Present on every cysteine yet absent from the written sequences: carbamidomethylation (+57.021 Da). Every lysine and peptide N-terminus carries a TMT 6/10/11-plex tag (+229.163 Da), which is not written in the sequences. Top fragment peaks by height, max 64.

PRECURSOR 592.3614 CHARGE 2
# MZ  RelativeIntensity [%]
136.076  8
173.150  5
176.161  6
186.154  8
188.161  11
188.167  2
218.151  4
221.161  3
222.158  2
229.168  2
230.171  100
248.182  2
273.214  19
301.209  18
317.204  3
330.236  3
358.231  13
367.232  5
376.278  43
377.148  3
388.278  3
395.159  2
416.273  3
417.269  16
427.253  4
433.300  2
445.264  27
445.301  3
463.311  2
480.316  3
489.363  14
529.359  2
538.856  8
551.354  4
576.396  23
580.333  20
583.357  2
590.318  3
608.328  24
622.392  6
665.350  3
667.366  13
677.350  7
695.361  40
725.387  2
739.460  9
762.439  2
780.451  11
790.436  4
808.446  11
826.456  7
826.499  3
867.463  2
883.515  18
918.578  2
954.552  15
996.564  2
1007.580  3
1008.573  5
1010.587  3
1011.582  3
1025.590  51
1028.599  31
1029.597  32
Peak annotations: y1 +K at 376.278; y2 +I at 489.363; y3 +S at 576.396; y4 +Y at 739.460; y5 +S at 826.499; y6 +G at 883.515; b1 +A at 301.209; b2 +G at 358.231; b3 +S at 445.264; b4 +Y at 608.328; b5 +S at 695.361; b6 +I at 808.446; b3-H2O at 427.253; b4-H2O at 590.318; b5-H2O at 677.350; b6-H2O at 790.436; a1 at 273.214; a2 at 330.236; a3 at 417.269; a4 at 580.333; a5 at 667.366; a6 at 780.451; precursor-H2O++ at 583.357; int. GSYS at 395.159; Y immonium at 136.076; intact tag at 230.171
Suggested sequence: AGSYSIK (99%)
Elemental formula: C48[13C]8H92N10[15N]2O15
Calculated mass: 1182.7014 Da
Error: +5.8 ppm
Explained intensity: 64%
Source protein: 4Fe-4S ferredoxin-type domain-containing protein (Dhaf_3083, B8G045)
Observed mass: 1182.708 Da
Order not shown by the fragments: none

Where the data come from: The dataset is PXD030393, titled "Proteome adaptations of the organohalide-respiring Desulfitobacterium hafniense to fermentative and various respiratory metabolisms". This sample is of Desulfitobacterium hafniense DCB-2 origin. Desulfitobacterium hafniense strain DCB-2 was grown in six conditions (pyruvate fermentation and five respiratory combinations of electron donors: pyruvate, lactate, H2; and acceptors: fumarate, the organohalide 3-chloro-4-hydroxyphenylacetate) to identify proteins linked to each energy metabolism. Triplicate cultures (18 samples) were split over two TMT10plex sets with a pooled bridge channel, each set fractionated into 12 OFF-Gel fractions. Recorded for this sample: strain: DCB-2; material: cells; extract: OFF-Gel peptide fraction; fraction: 12. The digesting enzyme was trypsin. The instrument was Orbitrap Fusion Lumos, and the fragmentation method was HCD.